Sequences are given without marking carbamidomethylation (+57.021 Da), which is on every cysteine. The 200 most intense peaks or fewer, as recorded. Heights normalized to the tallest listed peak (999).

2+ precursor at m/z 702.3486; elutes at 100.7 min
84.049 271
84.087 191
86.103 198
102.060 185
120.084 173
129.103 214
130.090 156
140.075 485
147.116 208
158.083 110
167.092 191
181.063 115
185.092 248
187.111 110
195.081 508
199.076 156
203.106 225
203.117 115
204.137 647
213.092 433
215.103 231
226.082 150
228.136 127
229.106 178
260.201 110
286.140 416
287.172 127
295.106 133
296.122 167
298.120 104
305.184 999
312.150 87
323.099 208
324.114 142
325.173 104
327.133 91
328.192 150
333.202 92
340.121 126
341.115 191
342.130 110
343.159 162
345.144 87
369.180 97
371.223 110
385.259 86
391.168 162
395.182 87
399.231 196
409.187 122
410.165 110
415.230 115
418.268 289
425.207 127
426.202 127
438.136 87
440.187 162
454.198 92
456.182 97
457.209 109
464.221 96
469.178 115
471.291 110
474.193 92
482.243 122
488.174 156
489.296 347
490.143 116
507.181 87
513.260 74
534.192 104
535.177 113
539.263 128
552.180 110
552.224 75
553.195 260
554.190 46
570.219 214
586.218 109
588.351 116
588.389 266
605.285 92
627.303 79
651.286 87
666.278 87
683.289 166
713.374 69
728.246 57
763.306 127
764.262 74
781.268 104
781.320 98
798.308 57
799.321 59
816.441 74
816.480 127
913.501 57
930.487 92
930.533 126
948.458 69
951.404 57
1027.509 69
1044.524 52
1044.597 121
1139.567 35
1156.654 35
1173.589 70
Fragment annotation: 147.12: y1, 204.14: y2, 305.18: y3, 418.27: y4, 489.30: y5, 588.39: y6, 816.48: y8, 930.53: y9, 1044.60: y10, 1173.59: y11, 474.19: b4, 129.10: y1-18, 130.09: y1-17, 187.11: y2-17, 287.17: y3-18, 471.29: y5-18, 913.50: y9-17, 1027.51: y10-17, 213.09: b2-18, 342.13: b3-18, 456.18: b4-18, 570.22: b5-18, 683.29: b6-18, 798.31: b7-18, 799.32: b7-17, 203.11: a2, 286.14: internal-DVA, 327.13: internal-TEN-18, 328.19: internal-LDV, 343.16: internal-NLD, 345.14: internal-TEN, 399.23: internal-LDVA, 457.21: internal-NNLD
Best candidate: ETENNLDVAITGK
How sure: near certain, 99%
Modifications: none; Molecular formula: C58H98N16O24; Share of listed intensity explained: 41%; Stretches of unproven order: E1-T2, L6-D7

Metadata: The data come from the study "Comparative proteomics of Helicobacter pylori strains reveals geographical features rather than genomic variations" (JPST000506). Sample conditions: organism: Helicobacter pylori. Cleaved with trypsin.